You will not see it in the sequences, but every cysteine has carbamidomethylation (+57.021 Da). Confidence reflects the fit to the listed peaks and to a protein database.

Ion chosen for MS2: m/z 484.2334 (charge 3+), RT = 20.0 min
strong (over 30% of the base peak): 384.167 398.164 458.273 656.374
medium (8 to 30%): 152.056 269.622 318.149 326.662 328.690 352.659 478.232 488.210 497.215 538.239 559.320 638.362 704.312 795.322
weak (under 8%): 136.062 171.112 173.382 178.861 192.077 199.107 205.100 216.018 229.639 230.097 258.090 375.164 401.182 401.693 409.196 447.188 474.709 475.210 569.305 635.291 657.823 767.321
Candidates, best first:
1. HRDEPCPTPSVR [confident]
Mods: only the fixed ones
Chemical formula: C59H95N21O20S
Calculated monoisotopic mass: 1449.6783 Da
Precursor mass error: +0.1 ppm
Bonds covered: 6 of 11
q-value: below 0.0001
From protein: Phage tail protein (FEAC_09200, A0A0D8FVA9)
Residues: 120-131
Precursor neutral mass: 1449.678 Da
Order not shown by the fragments: H1-D3, P9-R12
Peak assignments: internal PT-CO at 171.112, internal PT at 199.107, b3 2+ at 205.100, y4 2+ at 229.639, internal PC-CO at 230.097, internal PC at 258.090, b4 2+ at 269.622, b5 2+ at 318.149, y6 2+ at 328.690, b6 2+ at 398.164, b3 at 409.196, y4 at 458.273, precursor-H2O 3+ at 478.232, b8-H2O 2+ at 488.210, b8 2+ at 497.215, b4 at 538.239, y5 at 559.320, b5 at 635.291, y6-H2O at 638.362, y6 at 656.374, b6 at 795.322

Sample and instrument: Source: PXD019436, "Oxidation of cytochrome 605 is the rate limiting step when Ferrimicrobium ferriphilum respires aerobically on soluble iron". Sample origin: Ferrimicrobium acidiphilum DSM 19497. Sample conditions: strain: DSM 19497; material: cells. Proteins were cut into peptides with trypsin. These are HCD spectra acquired on Orbitrap Fusion.